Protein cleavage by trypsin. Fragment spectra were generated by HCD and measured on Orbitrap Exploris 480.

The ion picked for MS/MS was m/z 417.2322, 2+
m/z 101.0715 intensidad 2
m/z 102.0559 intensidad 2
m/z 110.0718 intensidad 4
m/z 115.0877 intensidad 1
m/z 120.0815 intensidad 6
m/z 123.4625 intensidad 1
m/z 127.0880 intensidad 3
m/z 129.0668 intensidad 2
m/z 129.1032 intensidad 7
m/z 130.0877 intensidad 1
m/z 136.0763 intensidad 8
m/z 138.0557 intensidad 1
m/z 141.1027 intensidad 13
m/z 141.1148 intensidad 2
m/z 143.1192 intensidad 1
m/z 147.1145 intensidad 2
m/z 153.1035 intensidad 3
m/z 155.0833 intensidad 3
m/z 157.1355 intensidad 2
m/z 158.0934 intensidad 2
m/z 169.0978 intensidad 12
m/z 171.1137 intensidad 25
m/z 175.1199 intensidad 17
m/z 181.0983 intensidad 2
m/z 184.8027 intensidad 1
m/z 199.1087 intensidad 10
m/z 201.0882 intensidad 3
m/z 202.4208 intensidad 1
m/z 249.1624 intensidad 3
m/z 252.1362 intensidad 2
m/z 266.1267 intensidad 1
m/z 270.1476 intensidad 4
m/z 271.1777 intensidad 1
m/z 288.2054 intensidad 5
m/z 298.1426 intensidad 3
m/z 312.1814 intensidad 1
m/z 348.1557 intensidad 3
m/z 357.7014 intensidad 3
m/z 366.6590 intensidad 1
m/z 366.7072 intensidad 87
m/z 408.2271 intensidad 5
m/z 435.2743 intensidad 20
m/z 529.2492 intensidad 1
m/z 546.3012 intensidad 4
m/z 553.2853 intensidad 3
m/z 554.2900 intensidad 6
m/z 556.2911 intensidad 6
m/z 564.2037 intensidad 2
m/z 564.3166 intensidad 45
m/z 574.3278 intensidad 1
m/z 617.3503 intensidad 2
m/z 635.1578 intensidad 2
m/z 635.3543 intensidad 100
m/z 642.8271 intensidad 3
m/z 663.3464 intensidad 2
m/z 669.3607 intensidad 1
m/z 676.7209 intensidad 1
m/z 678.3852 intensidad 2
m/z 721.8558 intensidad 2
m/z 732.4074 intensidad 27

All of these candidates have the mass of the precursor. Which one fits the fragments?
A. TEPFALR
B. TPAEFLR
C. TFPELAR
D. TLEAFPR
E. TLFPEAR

B (TPAEFLR). Ion matches (b and y): 4 for A, 9 for B, 3 for C, 3 for D and 3 for E.

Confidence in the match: 99%
Fragment matches: 635.3543 (y5); 366.7072 (y6(2+)); 564.3166 (y4); 732.4074 (y6); 171.1137 (a2); 435.2743 (y3); 175.1199 (y1); 141.1027 (int. PA-CO); 169.0978 (int. PA); 199.1087 (b2); 120.0815 (immonium F); 288.2054 (y2); 408.2271 (parent-H2O(2+)); 270.1476 (b3); 546.3012 (y4-H2O); 298.1426 (int. PAE); 357.7014 (y6-H2O(2+)); 201.0882 (int. AE); 348.1557 (int. AEF); 181.0983 (b2-H2O); 158.0934 (y1-NH3); 102.0559 (immonium E); 252.1362 (b3-H2O); 271.1777 (y2-NH3)